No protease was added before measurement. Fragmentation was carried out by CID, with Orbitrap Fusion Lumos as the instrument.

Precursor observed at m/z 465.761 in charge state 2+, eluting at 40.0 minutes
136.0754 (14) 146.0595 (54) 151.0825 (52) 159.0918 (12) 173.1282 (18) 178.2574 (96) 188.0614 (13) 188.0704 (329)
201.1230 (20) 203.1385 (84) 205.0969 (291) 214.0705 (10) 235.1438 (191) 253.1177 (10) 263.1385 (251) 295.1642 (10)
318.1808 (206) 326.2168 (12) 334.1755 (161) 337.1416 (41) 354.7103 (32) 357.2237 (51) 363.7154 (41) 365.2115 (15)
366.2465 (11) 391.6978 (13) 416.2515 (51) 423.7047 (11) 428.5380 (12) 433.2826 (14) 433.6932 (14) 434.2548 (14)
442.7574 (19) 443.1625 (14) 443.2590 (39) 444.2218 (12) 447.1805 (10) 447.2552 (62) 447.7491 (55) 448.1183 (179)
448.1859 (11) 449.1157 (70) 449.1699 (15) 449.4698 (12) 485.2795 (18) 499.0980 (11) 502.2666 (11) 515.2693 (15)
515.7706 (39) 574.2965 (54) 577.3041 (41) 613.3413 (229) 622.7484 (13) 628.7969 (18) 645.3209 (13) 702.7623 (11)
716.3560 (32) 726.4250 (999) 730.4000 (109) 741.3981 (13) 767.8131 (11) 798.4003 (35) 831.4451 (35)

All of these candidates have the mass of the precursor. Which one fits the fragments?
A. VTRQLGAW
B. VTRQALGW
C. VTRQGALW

VTRQGALW, labeled C. For the b and y ions, the match counts are 9 for A, 9 for B and 11 for C.

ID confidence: 99%
Fragment ions:
immonium W 159.0918
a2+ 173.1282
b2+ 201.1230
y1+ 205.0969
y2+ 318.1808
b7-H2O++ 354.7103
b3+ 357.2237
b7++ 363.7154
b4+ 485.2795
y5+ 574.2965
b6+ 613.3413
b7+ 726.4250
y6+ 730.4000
y7+ 831.4451